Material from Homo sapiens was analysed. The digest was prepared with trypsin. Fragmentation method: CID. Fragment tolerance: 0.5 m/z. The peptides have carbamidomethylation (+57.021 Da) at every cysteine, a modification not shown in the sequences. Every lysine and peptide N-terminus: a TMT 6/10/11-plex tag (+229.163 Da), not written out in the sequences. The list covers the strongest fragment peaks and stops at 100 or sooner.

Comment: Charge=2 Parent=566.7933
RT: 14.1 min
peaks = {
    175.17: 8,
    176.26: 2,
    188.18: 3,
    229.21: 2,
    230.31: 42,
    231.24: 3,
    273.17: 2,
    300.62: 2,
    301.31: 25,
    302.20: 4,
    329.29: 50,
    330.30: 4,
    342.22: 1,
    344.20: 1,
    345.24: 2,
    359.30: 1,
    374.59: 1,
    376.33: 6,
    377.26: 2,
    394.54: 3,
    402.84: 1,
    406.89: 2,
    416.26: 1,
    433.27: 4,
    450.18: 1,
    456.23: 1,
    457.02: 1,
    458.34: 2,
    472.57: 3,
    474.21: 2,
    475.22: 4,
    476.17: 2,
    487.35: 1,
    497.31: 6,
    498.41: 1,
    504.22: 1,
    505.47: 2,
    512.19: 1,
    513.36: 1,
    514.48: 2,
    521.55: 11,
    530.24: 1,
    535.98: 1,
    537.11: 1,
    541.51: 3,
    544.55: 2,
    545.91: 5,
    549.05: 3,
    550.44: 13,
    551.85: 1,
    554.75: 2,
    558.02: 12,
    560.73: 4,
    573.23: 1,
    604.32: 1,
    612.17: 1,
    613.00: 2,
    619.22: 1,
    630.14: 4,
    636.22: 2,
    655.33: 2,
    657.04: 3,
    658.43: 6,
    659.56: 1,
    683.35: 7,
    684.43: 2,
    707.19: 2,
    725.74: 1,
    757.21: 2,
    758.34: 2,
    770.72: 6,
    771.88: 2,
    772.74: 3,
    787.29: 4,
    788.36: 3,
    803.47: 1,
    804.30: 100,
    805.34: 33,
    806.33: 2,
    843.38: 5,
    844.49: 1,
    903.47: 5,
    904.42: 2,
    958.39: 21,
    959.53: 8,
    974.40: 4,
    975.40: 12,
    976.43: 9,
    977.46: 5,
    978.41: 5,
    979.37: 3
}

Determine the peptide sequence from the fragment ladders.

The precursor's neutral mass is 1131.572 Da, given m/z 566.7933 and charge 2+.

y series, reading in from the C-terminus, initial value water plus a proton (19.018):
y1 175.17: +156.15 = R
y 636.22: +461.05 = unidentified residues
y 804.30: +168.08 = possibly A + P (order not shown)
Gap from the last y ion to MH+: 328.28 = V with the terminal +229.16

b-ion series, N-terminus onward, starting at 1.007 (a proton):
b1 329.29: +328.28 = V with the terminal +229.16
b3 497.31: +168.02 = possibly A + P (order not shown)
b4 683.35: +186.04 = W
b5 843.38: +160.03 = C(+57.02)
b6 958.39: +115.01 = D
From the last b ion to the whole peptide (MH+ - H2O): 156.18 = R

Together the steps give V[168.02 Da]WCDR, with each open stretch written as its mass.

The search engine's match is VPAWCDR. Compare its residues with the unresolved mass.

PA weighs 168.090, for the gap of 168.02.
Whole peptide: calculated 1131.570 Da, measured 1131.572.

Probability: 98%
Interpreted peaks: 175.17 -> y1, 636.22 -> y4, 804.30 -> y6, 329.29 -> b1, 497.31 -> b3, 683.35 -> b4, 843.38 -> b5, 958.39 -> b6, 787.29 -> y6-NH3, 301.31 -> a1, 558.02 -> precursor-H2O++, 498.41 -> b3 M+1, 684.43 -> b4 M+1, 788.36 -> y6-NH3 M+1, 805.34 -> y6 M+1, 844.49 -> b5 M+1, 959.53 -> b6 M+1